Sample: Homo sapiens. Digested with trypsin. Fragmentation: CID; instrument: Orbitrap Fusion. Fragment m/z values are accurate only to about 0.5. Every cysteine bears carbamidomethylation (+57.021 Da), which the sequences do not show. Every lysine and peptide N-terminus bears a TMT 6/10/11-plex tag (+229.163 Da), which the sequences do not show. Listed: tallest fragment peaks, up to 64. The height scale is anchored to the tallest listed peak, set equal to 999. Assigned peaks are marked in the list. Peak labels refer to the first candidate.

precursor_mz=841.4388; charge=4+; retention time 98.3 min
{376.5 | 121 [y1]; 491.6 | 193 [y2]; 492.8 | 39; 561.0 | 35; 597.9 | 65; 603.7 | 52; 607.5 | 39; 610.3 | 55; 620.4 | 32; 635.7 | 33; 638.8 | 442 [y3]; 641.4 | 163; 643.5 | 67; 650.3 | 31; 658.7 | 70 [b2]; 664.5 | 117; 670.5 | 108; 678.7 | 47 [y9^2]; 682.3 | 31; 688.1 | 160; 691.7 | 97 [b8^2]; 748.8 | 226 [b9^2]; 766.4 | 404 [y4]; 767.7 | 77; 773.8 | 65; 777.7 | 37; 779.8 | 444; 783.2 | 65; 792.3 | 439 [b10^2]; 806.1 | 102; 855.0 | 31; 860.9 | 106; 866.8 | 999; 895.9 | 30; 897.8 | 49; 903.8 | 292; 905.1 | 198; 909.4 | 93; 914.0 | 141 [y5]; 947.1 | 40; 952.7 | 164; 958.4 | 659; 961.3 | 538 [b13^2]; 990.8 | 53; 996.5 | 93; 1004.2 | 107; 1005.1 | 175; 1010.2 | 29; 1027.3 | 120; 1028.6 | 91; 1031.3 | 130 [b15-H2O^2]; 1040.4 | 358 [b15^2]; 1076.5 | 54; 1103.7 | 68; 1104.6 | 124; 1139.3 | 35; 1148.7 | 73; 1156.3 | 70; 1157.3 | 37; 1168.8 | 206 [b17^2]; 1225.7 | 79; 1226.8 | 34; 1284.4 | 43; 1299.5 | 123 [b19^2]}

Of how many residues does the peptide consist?
It contains 23 residues.

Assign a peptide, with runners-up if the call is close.
AKPTCTTYNSPQLSAQENFQFDK
Chance of being right: 99%
Next best: nothing close

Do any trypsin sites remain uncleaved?
Zero missed sites.

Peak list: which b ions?
b2, b8, b9, b10, b13, b15, b17 and b19.

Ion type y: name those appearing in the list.
y1, y2, y3, y4, y5 and y9.

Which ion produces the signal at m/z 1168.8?
m/z 1168.8 is due to b17^2, that is, the first 17 residues (AKPTCTTYNSPQLSAQE), charge 2+.